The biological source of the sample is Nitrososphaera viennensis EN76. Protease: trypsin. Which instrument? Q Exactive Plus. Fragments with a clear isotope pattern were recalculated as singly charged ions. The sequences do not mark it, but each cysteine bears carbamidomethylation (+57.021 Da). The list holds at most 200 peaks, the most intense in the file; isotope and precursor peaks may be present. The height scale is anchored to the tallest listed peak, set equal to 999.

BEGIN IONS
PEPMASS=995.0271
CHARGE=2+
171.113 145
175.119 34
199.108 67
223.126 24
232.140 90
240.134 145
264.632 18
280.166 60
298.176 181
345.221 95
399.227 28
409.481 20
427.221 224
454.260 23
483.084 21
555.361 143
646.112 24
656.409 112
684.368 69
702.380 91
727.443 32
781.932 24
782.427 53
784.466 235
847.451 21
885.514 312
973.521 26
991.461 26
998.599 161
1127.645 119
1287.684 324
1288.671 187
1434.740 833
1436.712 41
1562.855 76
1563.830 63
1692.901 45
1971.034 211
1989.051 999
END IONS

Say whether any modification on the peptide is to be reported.
No, there is none to report.

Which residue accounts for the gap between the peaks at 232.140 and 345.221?
Observed difference: 113.081. Matching residue: leucine or isoleucine (L/I). Residue mass: 113.084.

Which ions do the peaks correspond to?
  175.119 y1 +R
  232.140 y2 +G
  345.221 y3 +L
  555.361 y5 +PI
  656.409 y6 +T
  727.443 y7 +A
  784.466 y8 +G
  885.514 y9 +T
  998.599 y10 +L
  1127.645 y11 +E
  1287.684 y12 +C
  1434.740 y13 +F
  1562.855 y14 +K
  781.932 y14^2
  199.108 b2 +TP
  298.176 b3 +V
  427.221 b4 +E
  702.380 b6 +KF
  991.461 b8 +CE
  280.166 b3-H2O
  684.368 b6-H2O
  171.113 a2
  399.227 a4
  1989.051 precursor

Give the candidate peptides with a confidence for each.
TPVEKFCELTGATPILGR - confident

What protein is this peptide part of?
Small ribosomal subunit protein uS2 (rps2p, A0A060HFP8), residues 111 to 128.

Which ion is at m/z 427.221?
Ion: b4. m/z: 427.221. Corresponds to the first 4 residues (TPVE), charge 1+.

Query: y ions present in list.
y1, y2, y3, y5, y6, y7, y8, y9, y10, y11, y12, y13 and y14.

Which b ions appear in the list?
b2, b3, b4, b6 and b8.